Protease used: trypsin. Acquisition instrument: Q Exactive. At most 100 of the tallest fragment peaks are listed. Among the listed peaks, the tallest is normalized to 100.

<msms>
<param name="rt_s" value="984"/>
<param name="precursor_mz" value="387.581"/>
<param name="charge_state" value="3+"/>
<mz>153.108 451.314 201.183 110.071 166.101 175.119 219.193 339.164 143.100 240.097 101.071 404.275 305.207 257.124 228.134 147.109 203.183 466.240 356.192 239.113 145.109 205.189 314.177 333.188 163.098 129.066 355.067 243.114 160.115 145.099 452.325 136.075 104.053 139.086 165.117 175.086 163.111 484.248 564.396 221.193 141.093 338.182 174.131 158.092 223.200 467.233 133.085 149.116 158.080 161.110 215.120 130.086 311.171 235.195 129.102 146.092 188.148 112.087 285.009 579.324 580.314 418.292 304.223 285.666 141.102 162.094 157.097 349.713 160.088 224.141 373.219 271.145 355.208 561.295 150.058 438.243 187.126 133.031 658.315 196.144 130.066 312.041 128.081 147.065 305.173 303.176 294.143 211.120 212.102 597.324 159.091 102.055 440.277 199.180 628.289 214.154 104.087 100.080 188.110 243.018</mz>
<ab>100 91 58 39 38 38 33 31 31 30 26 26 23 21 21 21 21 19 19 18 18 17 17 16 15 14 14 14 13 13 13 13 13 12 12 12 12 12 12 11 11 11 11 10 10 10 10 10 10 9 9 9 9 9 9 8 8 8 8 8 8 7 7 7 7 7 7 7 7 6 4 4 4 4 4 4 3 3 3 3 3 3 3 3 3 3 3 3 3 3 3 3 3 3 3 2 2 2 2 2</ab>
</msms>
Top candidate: QQLNLLK(itraq8) (fairly high)
Modified residues: an iTRAQ 8-plex tag on K7
Elemental formula: C45[13C]7H93N14[15N]O14
Intensity explained: 20%
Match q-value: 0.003
Order not fixed by the main ion series: L3-N4
Ion assignments: 451.314 [y1], 240.097 [b2-NH3], 101.071 [a1], 305.207 [cleaved tag], 257.124 [b2], 466.240 [b4-H2O], 239.113 [b2-H2O], 484.248 [b4], 564.396 [y2], 579.324 [b5-H2O], 597.324 [b5]